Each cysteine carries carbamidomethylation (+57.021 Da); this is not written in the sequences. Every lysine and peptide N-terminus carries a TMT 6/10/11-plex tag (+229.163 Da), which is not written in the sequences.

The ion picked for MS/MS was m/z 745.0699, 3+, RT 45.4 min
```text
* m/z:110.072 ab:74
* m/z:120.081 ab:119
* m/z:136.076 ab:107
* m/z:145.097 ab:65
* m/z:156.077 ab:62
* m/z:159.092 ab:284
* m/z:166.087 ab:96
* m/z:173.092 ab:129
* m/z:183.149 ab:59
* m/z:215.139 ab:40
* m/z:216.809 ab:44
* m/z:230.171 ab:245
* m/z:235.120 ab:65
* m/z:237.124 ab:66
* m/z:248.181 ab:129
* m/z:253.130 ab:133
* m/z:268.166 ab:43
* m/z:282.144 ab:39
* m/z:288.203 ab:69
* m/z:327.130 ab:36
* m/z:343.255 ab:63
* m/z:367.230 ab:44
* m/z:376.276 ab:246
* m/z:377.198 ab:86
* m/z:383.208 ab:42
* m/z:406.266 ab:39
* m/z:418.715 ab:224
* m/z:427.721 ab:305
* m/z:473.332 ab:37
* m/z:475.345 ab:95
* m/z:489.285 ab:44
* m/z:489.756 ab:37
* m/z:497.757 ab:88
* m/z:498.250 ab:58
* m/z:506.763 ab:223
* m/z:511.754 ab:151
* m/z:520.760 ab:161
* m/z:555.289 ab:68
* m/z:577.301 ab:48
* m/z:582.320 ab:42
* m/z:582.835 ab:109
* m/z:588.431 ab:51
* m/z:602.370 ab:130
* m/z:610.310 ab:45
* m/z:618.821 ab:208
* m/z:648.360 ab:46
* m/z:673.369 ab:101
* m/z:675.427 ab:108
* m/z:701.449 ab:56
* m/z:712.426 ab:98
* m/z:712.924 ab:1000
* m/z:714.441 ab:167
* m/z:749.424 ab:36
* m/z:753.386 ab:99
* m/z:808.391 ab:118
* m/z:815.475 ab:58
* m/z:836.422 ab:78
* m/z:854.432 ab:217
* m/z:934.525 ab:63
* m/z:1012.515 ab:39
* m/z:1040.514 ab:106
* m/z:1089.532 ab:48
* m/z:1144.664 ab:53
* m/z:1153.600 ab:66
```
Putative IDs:
1) ALSM[Oxidation]CPPSPLGCELVK - 90%
Modified residues: oxidation on M4
Theoretical neutral mass: 2232.1722 Da
Share of listed intensity explained: 14%
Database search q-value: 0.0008
Residues the ladder does not order: A1-M4, P6-S8, P9-L10, G11-E13
Fragment assignments: 230.171 is tag ion, 376.276 is y(1), 473.332 is a(3), 475.345 is y(2), 588.431 is y(3), 648.360 is b(4), 808.391 is b(5), 934.525 is y(6), 1089.532 is b(8), 1144.664 is y(8)

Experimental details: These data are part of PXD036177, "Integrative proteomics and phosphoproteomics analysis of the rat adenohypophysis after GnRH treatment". In terms of species, the sample is from Rattus norvegicus. Conditions of this sample: material: adenohypophysis; multiplexed conditions: negative control and GnRH (gonadorelin) treated. The proteins underwent trypsin digestion. Recorded with HCD fragmentation (instrument: Q Exactive HF).